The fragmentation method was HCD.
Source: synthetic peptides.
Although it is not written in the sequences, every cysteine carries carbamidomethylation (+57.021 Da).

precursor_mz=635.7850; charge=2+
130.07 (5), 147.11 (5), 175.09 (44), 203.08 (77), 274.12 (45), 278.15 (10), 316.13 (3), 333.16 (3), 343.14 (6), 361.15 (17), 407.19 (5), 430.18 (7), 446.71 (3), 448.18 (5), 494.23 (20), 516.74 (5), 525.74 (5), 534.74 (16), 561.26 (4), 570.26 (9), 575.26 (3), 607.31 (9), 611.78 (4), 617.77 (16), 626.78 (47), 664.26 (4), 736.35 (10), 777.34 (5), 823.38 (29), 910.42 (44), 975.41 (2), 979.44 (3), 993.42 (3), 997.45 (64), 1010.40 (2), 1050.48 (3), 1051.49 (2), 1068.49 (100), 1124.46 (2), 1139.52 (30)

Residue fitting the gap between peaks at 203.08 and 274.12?
Delta = 71.04; match: alanine (A) (residue mass 71.04).

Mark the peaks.
mz,ion
147.11,y1
175.09,a2
203.08,b2
274.12,b3
278.15,y2
333.16,a4
343.14,b4-H2O
361.15,b4
407.19,y3
430.18,b5-H2O
446.71,y8-H2O++
448.18,b5
494.23,y4
525.74,y10-H2O++
534.74,y10++
561.26,y11-H2O++
570.26,y11++
607.31,y5
626.78,precursor-H2O++
664.26,b7
736.35,y6
777.34,b8
823.38,y7
910.42,y8
975.41,b10-H2O
979.44,y9-H2O
993.42,b10
997.45,y9
1050.48,y10-H2O
1068.49,y10
1124.46,b11
1139.52,y11

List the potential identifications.
1. MAASSSEISEMK (prob. 99%)